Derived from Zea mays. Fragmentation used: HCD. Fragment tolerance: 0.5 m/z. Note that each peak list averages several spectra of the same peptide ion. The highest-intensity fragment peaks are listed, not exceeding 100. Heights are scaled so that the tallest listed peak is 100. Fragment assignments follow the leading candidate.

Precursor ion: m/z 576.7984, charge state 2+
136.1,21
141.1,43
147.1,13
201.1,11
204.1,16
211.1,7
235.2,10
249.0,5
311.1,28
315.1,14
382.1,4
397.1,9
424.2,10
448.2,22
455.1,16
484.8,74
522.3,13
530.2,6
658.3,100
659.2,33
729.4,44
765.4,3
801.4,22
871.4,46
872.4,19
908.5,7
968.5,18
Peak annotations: y1 = 147.1 | y2 = 204.1 | y3-H2O = 315.1 | b5 = 424.2 | y4 = 448.2 | y10²⁺ = 484.8 | y6 = 658.3 | y6+i = 659.2 | y7 = 729.4 | y9 = 871.4 | y9+i = 872.4 | y10 = 968.5
Sequence: (ac)-AAPAAAPLDEGK (secure, 99%)
Mods: acetylation on the N-terminus | Chemical formula: C50H81N13O18 | Share of listed intensity explained: 66% | Order taken from the database: A1-A2, P7-L8, D9-E10